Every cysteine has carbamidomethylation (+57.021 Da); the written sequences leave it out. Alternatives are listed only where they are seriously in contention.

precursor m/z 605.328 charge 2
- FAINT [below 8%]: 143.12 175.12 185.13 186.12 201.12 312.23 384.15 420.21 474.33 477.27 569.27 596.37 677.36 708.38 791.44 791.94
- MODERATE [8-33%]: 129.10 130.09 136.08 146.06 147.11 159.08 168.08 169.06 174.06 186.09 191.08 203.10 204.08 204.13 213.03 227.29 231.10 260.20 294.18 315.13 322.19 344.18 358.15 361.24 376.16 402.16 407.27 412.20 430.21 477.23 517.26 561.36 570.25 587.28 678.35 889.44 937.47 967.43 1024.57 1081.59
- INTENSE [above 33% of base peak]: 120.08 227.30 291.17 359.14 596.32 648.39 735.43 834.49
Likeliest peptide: QGW(kyn)VSSSLTLK
How sure: 90%
Modified residues: oxidation to kynurenine on W3 | Elemental formula: C53H88N14O18 | Calculated monoisotopic mass: 1208.6401 Da | Share of listed intensity explained: 43% | Protein: Basal cell adhesion molecule (BCAM, P50895) | Position in protein: 500-510 | Observed mass: 1208.641 Da | Residues the ladder does not order: none
Fragment assignments:
y1-H2O	129.10
y1-NH3	130.09
y1	147.11
b2-H2O	168.08
b2-NH3	169.06
b2	186.09
int(SL)	201.12
y2	260.20
b3-H2O	358.15
b3-NH3	359.14
y3	361.24
b3	376.16
y4	474.33
y5	561.36
precursor-H2O^2+	596.32
y6	648.39
y7	735.43
y8	834.49
y9	1024.57
y10	1081.59

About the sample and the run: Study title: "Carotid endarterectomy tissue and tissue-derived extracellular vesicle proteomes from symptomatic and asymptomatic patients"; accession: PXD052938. The sample was obtained from Homo sapiens. Tissue was pulverised and extracted in RIPA buffer. EVs were isolated by collagenase digestion, size exclusion chromatography and density gradient ultracentrifugation. Digestion used the PreOmics iST kit (Lys-C/trypsin). Label-free LC-MS/MS was run on an Orbitrap Exploris 480. Proteolytic enzyme: trypsin. Fragment spectra were generated by HCD and measured on Orbitrap Exploris 480.